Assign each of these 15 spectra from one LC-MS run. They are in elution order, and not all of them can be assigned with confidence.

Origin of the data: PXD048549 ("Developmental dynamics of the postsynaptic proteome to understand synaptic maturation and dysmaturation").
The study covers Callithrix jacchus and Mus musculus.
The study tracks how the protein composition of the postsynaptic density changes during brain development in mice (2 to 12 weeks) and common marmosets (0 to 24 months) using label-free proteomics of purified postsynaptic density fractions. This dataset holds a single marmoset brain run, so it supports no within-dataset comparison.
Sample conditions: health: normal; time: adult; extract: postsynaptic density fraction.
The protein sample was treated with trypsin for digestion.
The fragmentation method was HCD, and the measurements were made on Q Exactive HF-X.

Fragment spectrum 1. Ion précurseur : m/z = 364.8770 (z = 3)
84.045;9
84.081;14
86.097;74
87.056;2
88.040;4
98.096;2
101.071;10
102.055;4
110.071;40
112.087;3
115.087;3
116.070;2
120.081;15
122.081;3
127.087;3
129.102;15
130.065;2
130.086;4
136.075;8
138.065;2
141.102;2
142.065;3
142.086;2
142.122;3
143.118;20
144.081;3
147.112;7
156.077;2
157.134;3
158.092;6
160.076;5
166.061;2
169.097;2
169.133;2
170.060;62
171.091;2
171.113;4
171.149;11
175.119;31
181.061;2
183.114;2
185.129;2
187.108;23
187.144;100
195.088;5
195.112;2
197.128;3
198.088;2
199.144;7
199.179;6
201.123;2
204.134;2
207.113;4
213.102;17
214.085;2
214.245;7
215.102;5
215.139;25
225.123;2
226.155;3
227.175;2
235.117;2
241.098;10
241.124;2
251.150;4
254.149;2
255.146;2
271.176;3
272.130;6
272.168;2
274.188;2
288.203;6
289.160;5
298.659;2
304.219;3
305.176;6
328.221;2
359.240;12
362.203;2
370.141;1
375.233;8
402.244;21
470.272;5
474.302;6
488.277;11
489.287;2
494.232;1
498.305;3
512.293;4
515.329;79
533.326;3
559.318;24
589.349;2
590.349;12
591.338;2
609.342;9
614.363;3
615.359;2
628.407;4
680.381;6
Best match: DVVVAPSHLR, medium, 75%
Peak assignments: 86.097 immonium L/I, 110.071 immonium H, 175.119 y1, 187.108 a2, 609.342 y5, 680.381 y6, 158.092 y1-17, 305.176 y5^2+, 288.203 y2, 215.102 b2, 512.293 y4, 88.040 a1, 271.176 y2-17, 112.087 immonium R-17, 591.338 y5-18

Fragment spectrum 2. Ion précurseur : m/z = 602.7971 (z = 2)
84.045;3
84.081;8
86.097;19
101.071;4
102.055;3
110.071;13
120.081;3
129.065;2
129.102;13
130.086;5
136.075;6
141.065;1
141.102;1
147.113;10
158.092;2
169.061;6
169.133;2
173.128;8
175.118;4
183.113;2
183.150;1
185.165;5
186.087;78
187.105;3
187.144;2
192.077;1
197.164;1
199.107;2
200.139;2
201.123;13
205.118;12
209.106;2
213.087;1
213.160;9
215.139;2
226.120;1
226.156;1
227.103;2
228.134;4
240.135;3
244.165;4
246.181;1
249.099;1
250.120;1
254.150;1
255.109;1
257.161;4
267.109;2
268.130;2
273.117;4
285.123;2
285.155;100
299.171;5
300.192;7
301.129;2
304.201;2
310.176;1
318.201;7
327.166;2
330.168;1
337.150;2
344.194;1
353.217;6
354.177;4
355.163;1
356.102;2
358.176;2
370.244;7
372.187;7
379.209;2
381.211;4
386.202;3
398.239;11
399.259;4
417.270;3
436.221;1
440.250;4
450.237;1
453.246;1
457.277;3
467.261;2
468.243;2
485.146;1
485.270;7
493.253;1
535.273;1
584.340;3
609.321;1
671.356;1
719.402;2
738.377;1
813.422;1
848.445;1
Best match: SIEHEVEAYK, medium, 80%
Peak assignments: 86.097 immonium L/I, 110.071 immonium H, 129.102 y1-18, 201.123 b2, 147.113 y1, 84.081 immonium K-17, 173.128 a2, 136.075 immonium Y, 130.086 y1-17, 381.211 y3, 84.045 immonium E-18, 102.055 immonium E, 183.113 b2-18, 738.377 y6, 310.176 y2, 330.168 b3, 609.321 y5

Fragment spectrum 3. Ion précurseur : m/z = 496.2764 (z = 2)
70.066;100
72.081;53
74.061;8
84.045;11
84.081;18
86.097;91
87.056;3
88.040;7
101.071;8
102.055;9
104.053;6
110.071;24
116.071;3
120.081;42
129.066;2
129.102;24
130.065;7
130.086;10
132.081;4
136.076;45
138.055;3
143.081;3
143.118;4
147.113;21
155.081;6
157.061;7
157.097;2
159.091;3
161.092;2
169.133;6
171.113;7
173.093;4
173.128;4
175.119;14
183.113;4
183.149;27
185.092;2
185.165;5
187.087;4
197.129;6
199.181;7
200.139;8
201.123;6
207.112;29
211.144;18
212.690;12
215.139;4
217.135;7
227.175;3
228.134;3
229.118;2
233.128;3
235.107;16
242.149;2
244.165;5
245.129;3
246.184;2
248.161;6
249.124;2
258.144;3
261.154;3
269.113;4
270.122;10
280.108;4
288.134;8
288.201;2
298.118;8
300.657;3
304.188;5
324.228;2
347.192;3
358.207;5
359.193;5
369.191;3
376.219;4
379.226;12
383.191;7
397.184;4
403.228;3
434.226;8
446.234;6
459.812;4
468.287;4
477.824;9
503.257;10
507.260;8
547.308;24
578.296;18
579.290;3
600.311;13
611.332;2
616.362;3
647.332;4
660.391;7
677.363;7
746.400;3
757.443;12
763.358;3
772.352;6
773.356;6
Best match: YAPIISAEK, fairly high, 90%
Intensity explained: 44%
Cleavages seen: 6 of 8
Peak assignments: 70.066 immonium P, 86.097 immonium L/I, 136.076 immonium Y, 207.112 a2, 129.102 y1-18, 547.308 y5, 147.113 y1, 84.081 immonium K-17, 235.107 b2, 379.226 y7^2+, 757.443 y7, 84.045 immonium E-18, 130.086 y1-17, 102.055 immonium E, 434.226 y4, 660.391 y6, 347.192 y3, 258.144 y2-18, 324.228 internal PII

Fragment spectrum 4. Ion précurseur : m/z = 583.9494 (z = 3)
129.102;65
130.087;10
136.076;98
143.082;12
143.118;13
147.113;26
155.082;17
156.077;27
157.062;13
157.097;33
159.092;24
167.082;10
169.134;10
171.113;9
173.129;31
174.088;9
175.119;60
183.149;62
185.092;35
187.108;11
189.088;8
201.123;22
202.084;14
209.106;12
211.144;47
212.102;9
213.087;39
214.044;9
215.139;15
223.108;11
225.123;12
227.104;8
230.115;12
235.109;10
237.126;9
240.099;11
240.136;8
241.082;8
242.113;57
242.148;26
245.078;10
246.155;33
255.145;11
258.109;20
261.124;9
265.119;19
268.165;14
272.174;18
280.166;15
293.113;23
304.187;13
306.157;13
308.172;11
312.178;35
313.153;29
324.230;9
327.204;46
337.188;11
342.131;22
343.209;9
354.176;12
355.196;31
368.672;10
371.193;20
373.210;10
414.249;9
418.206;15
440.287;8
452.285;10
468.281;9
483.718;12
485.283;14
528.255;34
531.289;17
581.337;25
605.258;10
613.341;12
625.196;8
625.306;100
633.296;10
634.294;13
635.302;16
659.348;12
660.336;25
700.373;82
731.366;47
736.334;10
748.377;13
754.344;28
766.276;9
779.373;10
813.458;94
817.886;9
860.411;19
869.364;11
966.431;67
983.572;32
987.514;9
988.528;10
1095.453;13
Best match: GGSPIIQEPDEPSEHR picked at isotope +2, high, 98%
Intensity explained: 20%
Cleavages seen: 9 of 15
Protein match: Ankyrin-2 isoform 1 (ANK2, U3FYB0)
Peak assignments: 625.306 y5, 966.431 y8, 175.119 y1, 312.178 y2, 528.255 y4, 313.153 y5^2+, 754.344 y6, 202.084 b3, 1095.453 y9, 483.718 y8^2+, 869.364 y7, 736.334 y6-18, 368.672 y6-18^2+, 174.088 a3

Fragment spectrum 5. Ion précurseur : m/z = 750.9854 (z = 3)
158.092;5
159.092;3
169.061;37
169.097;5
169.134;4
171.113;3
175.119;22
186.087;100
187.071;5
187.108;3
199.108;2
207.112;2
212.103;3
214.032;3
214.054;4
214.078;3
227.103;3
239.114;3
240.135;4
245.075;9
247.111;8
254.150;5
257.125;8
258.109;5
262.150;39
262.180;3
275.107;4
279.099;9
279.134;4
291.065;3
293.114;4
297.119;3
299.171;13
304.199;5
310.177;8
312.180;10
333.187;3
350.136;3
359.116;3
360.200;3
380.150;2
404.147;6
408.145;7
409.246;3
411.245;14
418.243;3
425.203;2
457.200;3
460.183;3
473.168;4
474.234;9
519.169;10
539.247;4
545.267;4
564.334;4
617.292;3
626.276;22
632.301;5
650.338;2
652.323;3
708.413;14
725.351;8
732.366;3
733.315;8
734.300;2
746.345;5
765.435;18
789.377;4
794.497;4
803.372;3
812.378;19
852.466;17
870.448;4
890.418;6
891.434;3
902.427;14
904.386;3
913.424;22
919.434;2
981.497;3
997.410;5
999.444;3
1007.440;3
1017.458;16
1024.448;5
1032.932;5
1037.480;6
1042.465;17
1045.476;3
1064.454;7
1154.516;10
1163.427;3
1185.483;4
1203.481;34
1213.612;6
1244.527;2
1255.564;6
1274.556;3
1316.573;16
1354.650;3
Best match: GQAGEYEC(+58.01)VTHN(+0.98)GVNSAPDSR picked at isotope +1, fairly high, 90%
Intensity explained: 39%
Cleavages seen: 13 of 20
Peak assignments: 186.087 b2, 262.150 y2, 169.061 b2-17, 175.119 y1, 1017.458 y10, 902.427 y9, 1154.516 y11, 474.234 y4, 257.125 b3, 1255.564 y12, 632.301 y6, 1032.932 y19^2+, 158.092 a2, 997.410 y18^2+, 746.345 y7, 258.109 internal AGE, 545.267 y5, 297.119 b4-17, 904.386 y16^2+, 999.444 y10-18, 350.136 internal GEY, 239.114 b3-18, 457.200 y4-17

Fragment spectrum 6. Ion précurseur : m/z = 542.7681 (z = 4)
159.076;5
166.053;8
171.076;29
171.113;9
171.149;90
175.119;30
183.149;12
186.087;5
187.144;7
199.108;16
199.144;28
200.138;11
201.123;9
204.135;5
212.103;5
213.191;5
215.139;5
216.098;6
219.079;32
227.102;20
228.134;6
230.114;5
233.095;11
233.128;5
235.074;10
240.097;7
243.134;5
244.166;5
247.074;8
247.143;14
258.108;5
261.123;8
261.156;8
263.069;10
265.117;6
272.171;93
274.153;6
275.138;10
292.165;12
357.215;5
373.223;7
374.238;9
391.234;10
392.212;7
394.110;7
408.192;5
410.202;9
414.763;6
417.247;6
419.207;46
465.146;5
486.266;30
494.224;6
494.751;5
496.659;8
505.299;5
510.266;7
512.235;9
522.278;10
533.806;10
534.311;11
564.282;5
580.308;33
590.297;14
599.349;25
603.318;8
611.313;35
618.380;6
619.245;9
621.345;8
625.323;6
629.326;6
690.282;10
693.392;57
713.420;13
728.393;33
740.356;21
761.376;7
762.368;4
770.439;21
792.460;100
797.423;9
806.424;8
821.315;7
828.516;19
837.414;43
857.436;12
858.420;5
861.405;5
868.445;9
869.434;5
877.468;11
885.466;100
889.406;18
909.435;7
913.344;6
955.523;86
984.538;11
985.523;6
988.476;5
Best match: RVTELEC(+58.01)VSSQANAVHTHK picked at isotope +1, fairly high, 90%
Intensity explained: 10%
Cleavages seen: 9 of 18
Protein match: Homer protein homolog 1 (HOMER1, A0A8I3X964)
Peak assignments: 728.393 b6, 486.266 b4, 599.349 b5, 889.406 b7, 590.297 y11^2+, 877.468 y8, 522.278 y4, 806.424 y7, 621.345 y5, 988.476 b8

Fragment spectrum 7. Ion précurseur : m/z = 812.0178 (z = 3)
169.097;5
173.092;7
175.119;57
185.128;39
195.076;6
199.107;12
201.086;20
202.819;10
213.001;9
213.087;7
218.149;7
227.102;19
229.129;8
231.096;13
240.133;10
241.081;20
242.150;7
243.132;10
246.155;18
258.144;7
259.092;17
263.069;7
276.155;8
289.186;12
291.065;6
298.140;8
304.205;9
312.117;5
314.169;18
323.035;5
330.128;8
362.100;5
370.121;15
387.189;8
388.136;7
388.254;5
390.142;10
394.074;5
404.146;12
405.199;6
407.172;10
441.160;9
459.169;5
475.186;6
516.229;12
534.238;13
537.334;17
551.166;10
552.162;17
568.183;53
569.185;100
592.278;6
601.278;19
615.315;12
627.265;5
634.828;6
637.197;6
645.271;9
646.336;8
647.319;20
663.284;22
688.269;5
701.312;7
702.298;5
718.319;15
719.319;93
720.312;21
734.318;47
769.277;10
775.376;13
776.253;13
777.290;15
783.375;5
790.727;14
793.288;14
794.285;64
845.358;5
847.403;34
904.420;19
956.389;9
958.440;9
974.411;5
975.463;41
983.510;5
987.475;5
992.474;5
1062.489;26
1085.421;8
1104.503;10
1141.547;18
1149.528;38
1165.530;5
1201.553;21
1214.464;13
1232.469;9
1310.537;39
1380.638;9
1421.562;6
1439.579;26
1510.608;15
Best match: EEEAEEKEEEPEAEEEEVAAK picked at isotope +1, high, 99%
Intensity explained: 20%
Cleavages seen: 14 of 20
Protein match: Neurofilament medium polypeptide (NEFM, A0A8I3WVA2)
Peak assignments: 975.463 y9, 1201.553 y11, 241.081 b2-18, 601.278 y11^2+, 904.420 y8, 259.092 b2, 370.121 b3-18, 775.376 y7, 231.096 a2, 1214.464 b10-18, 289.186 y3, 1104.503 y10, 958.440 y9-17, 441.160 b4-18, 1232.469 b10, 956.389 b8-18, 646.336 y6, 1085.421 b9-18, 388.136 b3, 218.149 y2, 592.278 y11-18^2+, 388.254 y4, 845.358 b7, 459.169 b4, 974.411 b8

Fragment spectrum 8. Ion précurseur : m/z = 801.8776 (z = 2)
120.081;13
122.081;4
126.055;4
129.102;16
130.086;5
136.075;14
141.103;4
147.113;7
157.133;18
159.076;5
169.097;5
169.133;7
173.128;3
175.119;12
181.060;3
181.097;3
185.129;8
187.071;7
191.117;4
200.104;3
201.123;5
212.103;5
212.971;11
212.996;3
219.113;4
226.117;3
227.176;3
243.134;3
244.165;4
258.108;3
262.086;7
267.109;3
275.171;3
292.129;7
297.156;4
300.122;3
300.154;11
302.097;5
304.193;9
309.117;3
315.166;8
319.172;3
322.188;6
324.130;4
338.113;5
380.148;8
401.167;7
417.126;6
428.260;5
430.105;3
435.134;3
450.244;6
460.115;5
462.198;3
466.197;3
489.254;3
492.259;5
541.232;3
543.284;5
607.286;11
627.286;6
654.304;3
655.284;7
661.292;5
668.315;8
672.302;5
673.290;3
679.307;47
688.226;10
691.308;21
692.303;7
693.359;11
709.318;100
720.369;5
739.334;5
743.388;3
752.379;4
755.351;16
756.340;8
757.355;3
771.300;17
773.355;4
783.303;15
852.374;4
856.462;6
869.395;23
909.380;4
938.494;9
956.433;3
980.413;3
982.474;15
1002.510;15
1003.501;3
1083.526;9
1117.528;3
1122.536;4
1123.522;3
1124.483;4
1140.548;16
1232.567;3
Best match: LSNM(+15.99)GTLNSSMQFR picked at isotope +1, high, 99%
Intensity explained: 21%
Cleavages seen: 11 of 13
Peak assignments: 869.395 y7, 1140.548 y10, 755.351 y6, 982.474 y8, 120.081 immonium F, 175.119 y1, 1083.526 y9, 315.166 b3, 668.315 y5, 692.303 y12-18^2+, 322.188 y2, 450.244 y3, 201.123 b2, 852.374 y7-17, 297.156 b3-18, 1122.536 y10-18, 462.198 b4, 173.128 a2, 1123.522 y10-17

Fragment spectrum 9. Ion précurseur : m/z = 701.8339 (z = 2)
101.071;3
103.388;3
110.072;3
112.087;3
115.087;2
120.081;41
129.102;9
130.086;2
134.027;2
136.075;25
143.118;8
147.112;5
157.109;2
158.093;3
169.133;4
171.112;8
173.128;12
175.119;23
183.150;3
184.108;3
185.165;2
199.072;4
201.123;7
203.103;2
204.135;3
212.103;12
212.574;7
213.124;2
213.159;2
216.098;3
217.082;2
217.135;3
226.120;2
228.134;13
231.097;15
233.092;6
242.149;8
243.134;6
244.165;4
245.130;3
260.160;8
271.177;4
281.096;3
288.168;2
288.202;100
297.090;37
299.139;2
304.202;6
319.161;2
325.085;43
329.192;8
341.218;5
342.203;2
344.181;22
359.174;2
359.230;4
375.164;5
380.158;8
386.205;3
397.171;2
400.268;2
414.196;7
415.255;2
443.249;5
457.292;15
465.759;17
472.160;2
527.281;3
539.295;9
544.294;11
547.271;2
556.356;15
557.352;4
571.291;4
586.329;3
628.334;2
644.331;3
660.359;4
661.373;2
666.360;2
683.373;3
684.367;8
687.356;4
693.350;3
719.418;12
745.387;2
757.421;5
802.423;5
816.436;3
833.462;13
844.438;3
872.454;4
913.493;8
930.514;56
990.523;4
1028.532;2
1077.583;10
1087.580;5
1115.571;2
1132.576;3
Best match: YC(+58.01)FPNYVGRPK picked at isotope +1, high, 99%
Intensity explained: 42%
Cleavages seen: 9 of 10
Peak assignments: 930.514 y8, 325.085 b2, 120.081 immonium F, 297.090 a2, 136.075 immonium Y, 465.759 y8^2+, 556.356 y5, 457.292 y4, 833.462 y7, 719.418 y6, 1077.583 y9, 539.295 y9^2+, 129.102 y1-18, 913.493 y8-17, 375.164 internal PNY, 147.112 y1, 244.165 y2, 687.356 internal PNYVGR, 112.087 immonium R-17, 816.436 y7-17, 130.086 y1-17, 359.174 internal FPN, 400.268 y3

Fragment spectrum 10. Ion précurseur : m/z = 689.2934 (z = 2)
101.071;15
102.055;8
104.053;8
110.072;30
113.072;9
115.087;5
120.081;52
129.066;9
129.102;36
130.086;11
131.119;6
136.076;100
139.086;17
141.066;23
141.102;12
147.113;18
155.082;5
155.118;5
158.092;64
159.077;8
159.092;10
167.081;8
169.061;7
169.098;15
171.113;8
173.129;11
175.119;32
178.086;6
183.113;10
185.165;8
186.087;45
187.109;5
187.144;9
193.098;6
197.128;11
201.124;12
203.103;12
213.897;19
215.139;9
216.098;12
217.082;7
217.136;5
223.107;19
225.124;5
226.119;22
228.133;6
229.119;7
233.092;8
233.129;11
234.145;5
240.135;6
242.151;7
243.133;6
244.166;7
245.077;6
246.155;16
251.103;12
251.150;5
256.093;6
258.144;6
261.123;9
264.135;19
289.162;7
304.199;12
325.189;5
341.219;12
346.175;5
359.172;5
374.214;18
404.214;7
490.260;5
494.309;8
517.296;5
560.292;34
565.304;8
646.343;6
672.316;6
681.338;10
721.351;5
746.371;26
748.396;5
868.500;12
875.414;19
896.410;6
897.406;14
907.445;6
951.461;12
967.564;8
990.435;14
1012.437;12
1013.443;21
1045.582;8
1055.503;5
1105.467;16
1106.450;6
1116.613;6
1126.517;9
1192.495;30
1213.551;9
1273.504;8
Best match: NASDDEWWQAR, high, 99%
Intensity explained: 28%
Cleavages seen: 9 of 10
Peak assignments: 158.092 a2, 186.087 b2, 560.292 y4, 175.119 y1, 1192.495 y9, 746.371 y5, 875.414 y6, 374.214 y3, 246.155 y2, 1105.467 y8, 101.071 immonium Q, 990.435 y7, 159.092 immonium W, 102.055 immonium E, 169.061 b2-17, 256.093 b3-17

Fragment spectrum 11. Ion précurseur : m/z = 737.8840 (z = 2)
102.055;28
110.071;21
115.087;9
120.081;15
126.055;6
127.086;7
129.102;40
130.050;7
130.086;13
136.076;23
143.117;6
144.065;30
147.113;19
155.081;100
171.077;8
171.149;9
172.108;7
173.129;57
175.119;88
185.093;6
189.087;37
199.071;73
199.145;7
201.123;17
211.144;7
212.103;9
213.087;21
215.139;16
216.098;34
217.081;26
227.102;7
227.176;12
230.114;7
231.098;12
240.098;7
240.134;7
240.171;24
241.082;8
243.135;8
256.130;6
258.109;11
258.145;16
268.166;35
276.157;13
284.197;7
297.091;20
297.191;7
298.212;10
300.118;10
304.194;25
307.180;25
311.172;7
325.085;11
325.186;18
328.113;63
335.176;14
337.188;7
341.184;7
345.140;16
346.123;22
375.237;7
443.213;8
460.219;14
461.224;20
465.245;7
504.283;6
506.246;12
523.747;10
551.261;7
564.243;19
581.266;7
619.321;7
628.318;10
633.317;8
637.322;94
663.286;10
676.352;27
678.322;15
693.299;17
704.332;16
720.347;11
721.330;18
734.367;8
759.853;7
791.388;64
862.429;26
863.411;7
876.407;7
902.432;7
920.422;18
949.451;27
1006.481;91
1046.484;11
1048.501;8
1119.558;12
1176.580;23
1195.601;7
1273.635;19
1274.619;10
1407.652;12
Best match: SIPGIGSAGTEESLR picked at isotope +1, high, 99%
Intensity explained: 42%
Cleavages seen: 12 of 14
Protein match: A-kinase anchor protein 12 isoform 1 (AKAP12, U3EIP3)
Peak assignments: 637.322 y13^2+, 1006.481 y10, 175.119 y1, 791.388 y7, 328.113 internal EES-18, 173.129 a2, 268.166 internal IPG, 216.098 internal GSA, 102.055 immonium E, 949.451 y9, 862.429 y8, 1176.580 y12, 346.123 internal EES, 1273.635 y13, 325.186 internal PGIG, 201.123 b2, 258.145 internal IGS, 1119.558 y11, 628.318 y13-18^2+, 212.103 internal AGT-18, 734.367 y6, 633.317 y5, 230.114 internal AGT, 337.188 b4-18, 240.134 internal IGS-18, 375.237 y3, 504.283 y4

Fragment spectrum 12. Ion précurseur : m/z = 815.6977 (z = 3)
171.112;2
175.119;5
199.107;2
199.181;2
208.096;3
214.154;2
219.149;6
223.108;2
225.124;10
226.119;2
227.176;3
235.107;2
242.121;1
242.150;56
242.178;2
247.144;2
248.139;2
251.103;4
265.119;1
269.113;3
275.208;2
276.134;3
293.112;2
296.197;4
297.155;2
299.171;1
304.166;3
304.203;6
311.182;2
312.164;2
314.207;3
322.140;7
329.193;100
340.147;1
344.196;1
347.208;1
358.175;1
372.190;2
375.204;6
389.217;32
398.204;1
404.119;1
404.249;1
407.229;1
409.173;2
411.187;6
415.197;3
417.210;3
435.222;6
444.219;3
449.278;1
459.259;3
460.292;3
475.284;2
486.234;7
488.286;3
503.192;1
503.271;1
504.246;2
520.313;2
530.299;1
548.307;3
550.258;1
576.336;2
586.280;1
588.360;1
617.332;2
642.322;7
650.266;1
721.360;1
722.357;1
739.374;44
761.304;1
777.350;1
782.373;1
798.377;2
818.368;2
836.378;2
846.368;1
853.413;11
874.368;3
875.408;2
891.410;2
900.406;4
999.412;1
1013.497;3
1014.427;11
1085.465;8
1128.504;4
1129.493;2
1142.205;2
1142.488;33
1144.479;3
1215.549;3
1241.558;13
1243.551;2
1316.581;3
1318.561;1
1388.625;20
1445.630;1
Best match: TPQASTYSYETSDLC(+58.01)YTAEKK picked at isotope +1, fairly high, 90%
Intensity explained: 7%
Cleavages seen: 14 of 20
Protein match: Microtubule associated protein 1B (MAP1B, F6RH40)
Peak assignments: 900.406 y7, 1128.504 b10, 1215.549 y10, 1316.581 b12, 1013.497 y8, 275.208 y2, 199.107 b2, 818.368 b8-18, 576.336 y5, 475.284 y4, 836.378 b8, 171.112 a2, 1445.630 y12, 398.204 b4, 586.280 b6, 299.171 a3, 404.249 y3

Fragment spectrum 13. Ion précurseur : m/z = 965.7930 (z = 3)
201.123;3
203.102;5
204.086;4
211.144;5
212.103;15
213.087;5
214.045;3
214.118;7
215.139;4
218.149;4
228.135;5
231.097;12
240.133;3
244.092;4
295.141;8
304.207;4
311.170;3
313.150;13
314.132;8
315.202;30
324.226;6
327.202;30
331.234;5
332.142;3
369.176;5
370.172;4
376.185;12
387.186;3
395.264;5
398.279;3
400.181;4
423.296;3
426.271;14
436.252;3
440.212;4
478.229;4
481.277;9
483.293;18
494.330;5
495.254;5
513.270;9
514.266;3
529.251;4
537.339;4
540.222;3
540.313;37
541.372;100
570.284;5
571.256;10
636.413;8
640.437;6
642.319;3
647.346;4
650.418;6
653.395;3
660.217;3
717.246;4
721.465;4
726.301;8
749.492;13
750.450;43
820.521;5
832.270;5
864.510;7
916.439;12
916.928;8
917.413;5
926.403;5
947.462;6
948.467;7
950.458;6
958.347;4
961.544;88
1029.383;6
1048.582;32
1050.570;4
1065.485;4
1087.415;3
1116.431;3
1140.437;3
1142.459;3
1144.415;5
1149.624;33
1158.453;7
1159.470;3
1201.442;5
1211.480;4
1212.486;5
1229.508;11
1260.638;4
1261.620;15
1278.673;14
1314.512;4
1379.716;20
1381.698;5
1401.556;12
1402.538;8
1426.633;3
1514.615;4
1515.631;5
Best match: ISPSQGPSGDC(+58.01)AAN(+0.98)GLTETSPNPLGPAPAK picked at isotope +2, fairly high, 90%
Intensity explained: 53%
Cleavages seen: 16 of 29
Protein match: Microtubule associated protein 1A (MAP1A, F7HYN0)
Peak assignments: 961.544 y10, 750.450 y8, 540.313 y6, 1149.624 y12, 1048.582 y11, 327.202 y7^2+, 315.202 y3, 1379.716 y14, 483.293 y5, 212.103 internal PN, 1278.673 y13, 313.150 internal PSQ, 231.097 internal TE, 1401.556 b15, 1229.508 b13, 481.277 y10^2+, 513.270 b5, 314.132 internal TET-18, 295.141 internal PSQ-18, 570.284 b6, 495.254 b5-18, 211.144 internal PL, 203.102 internal TE-28, 213.087 internal TE-18, 1212.486 b13-17, 218.149 y2, 370.172 internal PSQG, 400.181 internal SPSQ, 244.092 internal AN(+0.98)G, 215.139 internal LT, 201.123 b2, 332.142 internal TET, 240.133 internal APA, 436.252 internal PLGPA, 653.395 y7, 387.186 internal N(+0.98)GLT

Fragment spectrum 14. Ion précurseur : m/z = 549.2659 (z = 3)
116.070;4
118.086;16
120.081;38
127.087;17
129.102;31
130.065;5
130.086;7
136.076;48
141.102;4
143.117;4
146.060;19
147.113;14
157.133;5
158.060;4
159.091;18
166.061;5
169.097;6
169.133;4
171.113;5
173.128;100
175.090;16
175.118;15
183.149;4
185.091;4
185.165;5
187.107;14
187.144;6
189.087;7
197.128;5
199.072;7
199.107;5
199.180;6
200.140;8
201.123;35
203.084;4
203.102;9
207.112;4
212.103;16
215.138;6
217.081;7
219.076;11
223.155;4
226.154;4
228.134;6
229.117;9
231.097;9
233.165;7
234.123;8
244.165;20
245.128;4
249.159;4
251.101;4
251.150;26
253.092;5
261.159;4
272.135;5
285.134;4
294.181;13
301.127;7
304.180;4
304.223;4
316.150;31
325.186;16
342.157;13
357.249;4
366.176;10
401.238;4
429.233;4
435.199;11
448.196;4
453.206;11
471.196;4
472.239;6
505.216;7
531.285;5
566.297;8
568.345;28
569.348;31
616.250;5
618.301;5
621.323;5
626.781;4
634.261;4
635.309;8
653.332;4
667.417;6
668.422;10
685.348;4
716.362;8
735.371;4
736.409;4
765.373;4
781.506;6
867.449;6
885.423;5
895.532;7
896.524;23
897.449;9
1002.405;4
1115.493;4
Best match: LHDSISEEGFHYLV, fairly high, 95%
Intensity explained: 20%
Cleavages seen: 9 of 13
Peak assignments: 136.076 immonium Y, 120.081 immonium F, 251.150 b2, 118.086 y1, 453.206 b4, 435.199 b4-18, 366.176 b3, 635.309 b6-18, 566.297 b5, 531.285 y4, 735.371 y6, 626.781 b11^2+, 223.155 a2, 653.332 b6, 1115.493 b10

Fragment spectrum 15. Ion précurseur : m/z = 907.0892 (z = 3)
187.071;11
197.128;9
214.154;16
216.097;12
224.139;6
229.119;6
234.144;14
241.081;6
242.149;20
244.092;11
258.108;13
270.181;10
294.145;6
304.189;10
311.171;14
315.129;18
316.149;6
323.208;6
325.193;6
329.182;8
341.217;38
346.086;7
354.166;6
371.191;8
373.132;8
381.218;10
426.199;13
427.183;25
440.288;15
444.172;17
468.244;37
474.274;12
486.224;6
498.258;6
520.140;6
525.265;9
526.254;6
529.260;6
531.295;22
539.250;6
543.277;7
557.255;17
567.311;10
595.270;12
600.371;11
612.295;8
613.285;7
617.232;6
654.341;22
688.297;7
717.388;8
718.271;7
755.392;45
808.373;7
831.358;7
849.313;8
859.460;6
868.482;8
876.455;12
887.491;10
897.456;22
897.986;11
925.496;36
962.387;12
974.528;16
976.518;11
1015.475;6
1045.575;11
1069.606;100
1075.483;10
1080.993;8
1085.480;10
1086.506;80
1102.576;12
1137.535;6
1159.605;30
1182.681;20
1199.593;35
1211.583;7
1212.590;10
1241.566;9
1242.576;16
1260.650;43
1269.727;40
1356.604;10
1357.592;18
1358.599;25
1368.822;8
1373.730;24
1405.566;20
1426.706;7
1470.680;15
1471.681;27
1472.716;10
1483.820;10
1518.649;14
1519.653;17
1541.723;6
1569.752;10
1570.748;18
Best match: ADQELMTYSHDNIIC(+58.01)GITSVSFSK picked at isotope +2, high, 99%
Intensity explained: 33%
Cleavages seen: 16 of 23
Protein match: Guanine nucleotide-binding protein G(I)/G(S)/G(T) subunit beta-1 (Gnb1, P62874)
Peak assignments: 1086.506 y10, 755.392 y7, 341.217 internal NII, 468.244 y4, 925.496 y9, 1199.593 y11, 654.341 y6, 1405.566 b12, 315.129 b3, 1519.653 b13 M+1, 557.255 b5, 444.172 b4, 1518.649 b13, 234.144 y2, 187.071 b2, 567.311 y5, 373.132 internal DQE, 371.191 internal QEL, 868.482 y8, 1080.993 y19^2+, 688.297 b6, 1426.706 y13, 539.250 b5-18, 1137.535 y20^2+, 1015.475 y18^2+, 529.260 a5